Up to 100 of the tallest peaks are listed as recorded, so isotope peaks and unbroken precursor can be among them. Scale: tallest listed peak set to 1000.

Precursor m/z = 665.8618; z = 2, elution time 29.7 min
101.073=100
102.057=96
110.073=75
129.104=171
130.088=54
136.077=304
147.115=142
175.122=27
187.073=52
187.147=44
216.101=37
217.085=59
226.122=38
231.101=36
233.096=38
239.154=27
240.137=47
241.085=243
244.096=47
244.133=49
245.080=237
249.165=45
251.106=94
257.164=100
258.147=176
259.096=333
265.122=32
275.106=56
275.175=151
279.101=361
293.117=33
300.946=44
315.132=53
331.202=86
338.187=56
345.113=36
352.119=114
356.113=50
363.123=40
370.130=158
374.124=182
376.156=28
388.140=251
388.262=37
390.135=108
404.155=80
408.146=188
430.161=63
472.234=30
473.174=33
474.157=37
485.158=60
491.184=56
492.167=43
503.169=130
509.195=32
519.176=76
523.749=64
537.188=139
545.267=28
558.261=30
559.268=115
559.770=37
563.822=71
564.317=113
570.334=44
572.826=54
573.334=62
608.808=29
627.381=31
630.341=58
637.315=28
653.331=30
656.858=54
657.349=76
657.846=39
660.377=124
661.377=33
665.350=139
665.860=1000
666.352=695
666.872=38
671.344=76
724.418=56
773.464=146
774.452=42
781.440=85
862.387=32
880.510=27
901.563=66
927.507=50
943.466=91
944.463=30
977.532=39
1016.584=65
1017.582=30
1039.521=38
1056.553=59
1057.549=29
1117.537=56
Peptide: ADQDKLSNAIQK (almost certain, 99%)
Modified residues: none
Calculated mass: 1329.6888 Da
Precursor error: +15.2 ppm
Cleavages seen: 10 of 11
Residues whose order the peaks leave open: N8-A9
Labelled peaks: 665.86 is p++ | 258.15 is y2-NH3 | 129.10 is y1-H2O | 275.18 is y2 | 773.46 is y7 | 147.12 is y1 | 660.38 is y6 | 564.32 is y10-NH3++ | 257.16 is y2-H2O | 101.07 is Imm-Q | 943.47 is b9 | 671.34 is b6 | 657.35 is p-NH3++ | 563.82 is y10-H2O++ | 901.56 is y8 | 1016.58 is y9 | 430.16 is b4 | 573.33 is y5 | 1056.55 is b10 | 630.34 is y11++ | 656.86 is p-H2O++ | 130.09 is y1-NH3 | 572.83 is y10++ | 315.13 is b3 | 187.07 is b2 | 657.85 is p-NH3++ isotope | 1039.52 is b10-NH3 | 388.26 is y3 | 661.38 is y6 isotope | 944.46 is b9 isotope | 558.26 is b5 | 472.23 is b9++ | 653.33 is b6-H2O | 1017.58 is y9 isotope | 1057.55 is b10 isotope

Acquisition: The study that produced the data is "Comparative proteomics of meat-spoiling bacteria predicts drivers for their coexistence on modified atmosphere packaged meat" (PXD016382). Experimental condition: material: bacterial cells; medium: meat simulation medium; time: exponential growth phase. Proteolytic enzyme: trypsin. Mass spectrometer Q Exactive HF-X, fragmentation HCD.